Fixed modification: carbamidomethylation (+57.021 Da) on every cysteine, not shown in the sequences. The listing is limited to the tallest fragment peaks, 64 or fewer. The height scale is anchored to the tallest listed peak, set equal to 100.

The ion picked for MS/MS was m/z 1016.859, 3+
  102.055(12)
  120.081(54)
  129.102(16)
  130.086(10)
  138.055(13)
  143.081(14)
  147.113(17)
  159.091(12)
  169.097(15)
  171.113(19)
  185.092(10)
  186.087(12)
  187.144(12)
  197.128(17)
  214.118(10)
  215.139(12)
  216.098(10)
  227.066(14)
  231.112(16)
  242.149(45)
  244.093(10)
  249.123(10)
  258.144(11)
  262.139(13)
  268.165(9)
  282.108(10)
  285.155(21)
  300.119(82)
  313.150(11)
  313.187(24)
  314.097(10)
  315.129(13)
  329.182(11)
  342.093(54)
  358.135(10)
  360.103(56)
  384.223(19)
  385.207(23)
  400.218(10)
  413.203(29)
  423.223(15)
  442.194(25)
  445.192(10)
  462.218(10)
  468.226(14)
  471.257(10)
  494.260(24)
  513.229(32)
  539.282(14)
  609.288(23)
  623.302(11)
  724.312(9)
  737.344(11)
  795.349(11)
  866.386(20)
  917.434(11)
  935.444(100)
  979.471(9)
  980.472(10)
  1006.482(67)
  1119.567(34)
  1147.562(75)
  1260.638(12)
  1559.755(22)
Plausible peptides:
1. AAVAASGLNTLLEGDGQFTLLAPTNEAFEK (90%)
Elemental formula: C135H214N34O46
Theoretical neutral mass: 3047.5451 Da
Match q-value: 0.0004
Source protein: Transforming growth factor-beta-induced protein ig-h3 (TGFBI, F6UMQ4)
Organism: Equus caballus
Precursor neutral mass: 3047.555 Da
Order taken from the database: G7-L20, P23-T24, F28-E29
Assigned peaks: y1 (147.113); y3 (423.223); y4 (494.260); y5 (623.302); y6 (737.344); y8 (935.444); y8^2 (468.226); y9 (1006.482); y10 (1119.567); b2 (143.081); b3 (242.149); b4 (313.187); b5 (384.223); b6 (471.257); y1-H2O (129.102); y1-NH3 (130.086); y2-H2O (258.144); y8-H2O (917.434); int AP (169.097); int AV (171.113); int GQ (186.087); int TL-CO (187.144); int TL-H2O (197.128); int TL (215.139); int NT (216.098); int FT-H2O (231.112); int NE (244.093); int FT (249.123); int GLN (285.155); int PTN (313.150); int NEA (315.129); int LNT (329.182); int GDGQ (358.135); int PTNE (442.194); int PTNEA (513.229); Imm-E (102.055); Imm-F (120.081)
Another precursor seems to contribute: EDDLPSDLPALAADFAEDK, 2+, precursor 1016.47. Ions: y2 (262.139); b3 (360.103); y4 (462.218); y5 (609.288); y6 (724.312); y7 (795.349); y8 (866.386); y9 (979.471); y11 (1147.562); y12 (1260.638); y15 (1559.755)

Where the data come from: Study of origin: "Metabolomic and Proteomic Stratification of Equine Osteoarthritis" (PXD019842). In terms of species, the sample is from Equus caballus. Conditions of this sample: material: synovial fluid; extract: ProteoMiner depleted. Proteolytic enzyme: trypsin. Acquired on Q Exactive.